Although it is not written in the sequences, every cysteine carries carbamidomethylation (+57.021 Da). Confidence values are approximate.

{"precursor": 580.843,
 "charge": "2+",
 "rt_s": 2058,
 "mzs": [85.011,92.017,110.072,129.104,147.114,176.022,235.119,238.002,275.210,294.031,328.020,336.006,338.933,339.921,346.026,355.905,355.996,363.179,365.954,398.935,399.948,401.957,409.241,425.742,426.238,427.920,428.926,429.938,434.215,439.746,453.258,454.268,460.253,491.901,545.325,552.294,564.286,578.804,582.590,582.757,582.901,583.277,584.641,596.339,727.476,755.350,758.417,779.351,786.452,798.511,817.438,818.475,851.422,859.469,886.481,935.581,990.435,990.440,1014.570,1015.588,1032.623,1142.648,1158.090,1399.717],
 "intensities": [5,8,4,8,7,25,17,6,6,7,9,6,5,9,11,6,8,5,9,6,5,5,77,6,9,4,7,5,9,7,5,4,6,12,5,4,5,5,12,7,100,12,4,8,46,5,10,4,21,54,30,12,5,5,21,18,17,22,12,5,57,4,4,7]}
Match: GAPHAPLLEKK (prob. 99%)
Modified residues: none | Monoisotopic mass: 1159.6713 Da | Matched intensity: 29% | Backbone bonds with an ion: 6 of 10 | Protein: Large ribosomal subunit protein uL2 (rplB, Q3K5Z1) | Measured neutral mass: 1159.671 Da | Order taken from the database: G1-A2, P6-E9
Peaks accounted for: y1 = 147.11 | y2 = 275.21 | y6 = 727.48 | y7 = 798.51 | y8 = 935.58 | y9 = 1032.62 | b4 = 363.18 | b5 = 434.22 | b9 = 886.48 | b10 = 1014.57 | y1-H2O = 129.10 | y9-NH3 = 1015.59 | imm H = 110.07

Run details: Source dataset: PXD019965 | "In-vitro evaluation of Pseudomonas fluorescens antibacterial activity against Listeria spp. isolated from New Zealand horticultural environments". The sample was sourced from Pseudomonas fluorescens. Recorded for this sample: material: cells; medium: BHI broth; time: 24 h growth; extract: whole-cell lysate, tryptic digest. Protease for the digest: trypsin. These spectra were measured on TripleTOF 6600.